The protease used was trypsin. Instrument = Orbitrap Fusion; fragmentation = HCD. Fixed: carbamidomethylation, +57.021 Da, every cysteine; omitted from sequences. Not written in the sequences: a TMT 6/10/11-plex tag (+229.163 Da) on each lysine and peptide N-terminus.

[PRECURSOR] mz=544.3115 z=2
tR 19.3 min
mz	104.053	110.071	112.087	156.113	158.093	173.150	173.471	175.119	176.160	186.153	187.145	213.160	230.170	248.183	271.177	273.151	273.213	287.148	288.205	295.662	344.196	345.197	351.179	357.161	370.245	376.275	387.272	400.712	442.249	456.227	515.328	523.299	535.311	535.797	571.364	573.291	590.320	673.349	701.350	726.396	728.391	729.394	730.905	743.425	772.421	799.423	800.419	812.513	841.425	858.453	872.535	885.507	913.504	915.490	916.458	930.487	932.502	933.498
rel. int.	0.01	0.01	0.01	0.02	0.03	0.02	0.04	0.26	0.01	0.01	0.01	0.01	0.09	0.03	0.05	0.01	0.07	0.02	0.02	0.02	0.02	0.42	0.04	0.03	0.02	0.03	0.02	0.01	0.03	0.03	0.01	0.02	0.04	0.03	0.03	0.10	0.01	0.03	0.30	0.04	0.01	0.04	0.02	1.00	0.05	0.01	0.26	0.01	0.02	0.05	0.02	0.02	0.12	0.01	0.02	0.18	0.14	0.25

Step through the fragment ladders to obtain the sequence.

The neutral mass of the precursor (m/z 544.3115, 2+) is 1086.608 Da.

y ladder (C-terminus first), start = water + proton (19.018):
y1 175.119: +156.101 = R
y2 288.205: +113.086 = L/I
y3 387.272: +99.067 = V
y4 515.328: +128.056 = Q
y6 743.425: +228.097 = a gap (could be D + L/I, or E + V, or M + P, or N + N, in either order)
MH+ minus the last y ion: 344.19 = D with the terminal +229.16

b fragments, read from the N-terminus, starting with one proton (1.007):
b1 345.197: +344.190 = D with the terminal +229.16
b2 442.249: +97.052 = P
b3 573.291: +131.042 = M
b4 701.350: +128.059 = Q
b5 800.419: +99.069 = V
b6 913.504: +113.085 = L/I
Subtract the last b ion from the whole peptide (MH+, less water): 156.10 = R

The peptide in the match is DPMQVLR, at 1086.606 Da by calculation. Caveat: nothing in these steps tells L from I.

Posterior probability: 0.99
Marked peaks:
104.053,imm(M)
112.087,imm(R-NH3)
158.093,y1-NH3
175.119,y1
213.160,int. VL
230.170,tag ion
271.177,y2-NH3
288.205,y2
345.197,b1
357.161,int. PMQ
370.245,y3-NH3
387.272,y3
442.249,b2
456.227,int. PMQV
515.328,y4
535.311,parent-H2O++
535.797,parent-NH3++
573.291,b3
701.350,b4
726.396,y6-NH3
743.425,y6
772.421,a5
800.419,b5
885.507,a6
913.504,b6